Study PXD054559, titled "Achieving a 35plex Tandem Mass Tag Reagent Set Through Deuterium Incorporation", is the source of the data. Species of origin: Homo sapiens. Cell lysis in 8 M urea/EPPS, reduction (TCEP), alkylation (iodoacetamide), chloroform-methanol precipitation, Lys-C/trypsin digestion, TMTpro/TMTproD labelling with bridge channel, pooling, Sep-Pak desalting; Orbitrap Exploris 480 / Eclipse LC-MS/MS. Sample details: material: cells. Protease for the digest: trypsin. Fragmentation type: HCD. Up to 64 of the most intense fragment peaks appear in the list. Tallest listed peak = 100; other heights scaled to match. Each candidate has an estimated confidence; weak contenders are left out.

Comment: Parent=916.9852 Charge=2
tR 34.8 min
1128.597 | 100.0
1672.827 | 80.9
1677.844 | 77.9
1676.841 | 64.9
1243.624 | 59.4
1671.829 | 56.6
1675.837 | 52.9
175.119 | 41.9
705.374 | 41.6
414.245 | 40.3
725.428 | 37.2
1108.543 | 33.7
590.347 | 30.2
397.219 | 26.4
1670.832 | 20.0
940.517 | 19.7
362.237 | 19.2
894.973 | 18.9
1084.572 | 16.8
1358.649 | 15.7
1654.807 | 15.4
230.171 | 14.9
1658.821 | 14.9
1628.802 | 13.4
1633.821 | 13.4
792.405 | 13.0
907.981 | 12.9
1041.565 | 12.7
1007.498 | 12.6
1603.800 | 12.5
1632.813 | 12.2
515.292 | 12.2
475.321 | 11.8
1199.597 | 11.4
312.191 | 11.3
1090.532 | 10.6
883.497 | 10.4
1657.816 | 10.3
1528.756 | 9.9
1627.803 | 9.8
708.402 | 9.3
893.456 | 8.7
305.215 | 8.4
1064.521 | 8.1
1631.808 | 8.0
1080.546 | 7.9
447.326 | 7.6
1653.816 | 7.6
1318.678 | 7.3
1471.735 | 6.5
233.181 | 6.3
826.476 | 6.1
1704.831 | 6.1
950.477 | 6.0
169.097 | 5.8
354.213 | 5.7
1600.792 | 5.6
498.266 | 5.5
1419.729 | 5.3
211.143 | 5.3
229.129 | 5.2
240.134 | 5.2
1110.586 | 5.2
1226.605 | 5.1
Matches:
1) (+304.21)-GLDDSTGGTPLTPAAR [near certain]
PTMs: a TMTpro tag on the N-terminus
Chemical formula: C71[13C]7H130N20[15N]2O28
Calculated monoisotopic mass: 1831.9600 Da
Precursor mass error: -2.3 ppm
Intensity explained: 54%
Bonds covered: 12 of 15
Residues the ladder does not order: P10-L11, P13-A15
Ions assigned:
175.12: y1
414.25: y4
515.29: y5
725.43: y7
826.48: y8
883.50: y9
940.52: y10
1041.57: y11
1128.60: y12
1243.62: y13
1358.65: y14
1471.74: y15
362.24: b1
475.32: b2
590.35: b3
705.37: b4
792.41: b5
893.46: b6
950.48: b7
1007.50: b8
1108.54: b9
1318.68: b11
1419.73: b12
229.13: y2-NH3
397.22: y4-NH3
498.27: y5-NH3
708.40: y7-NH3
1110.59: y12-H2O
1226.61: y13-NH3
1090.53: b9-H2O
447.33: a2
1080.55: a9
907.98: prec-H2O^2
169.10: internal-PA
211.14: internal-PL
240.13: internal-PAA
312.19: internal-TPL
305.22: cleaved tag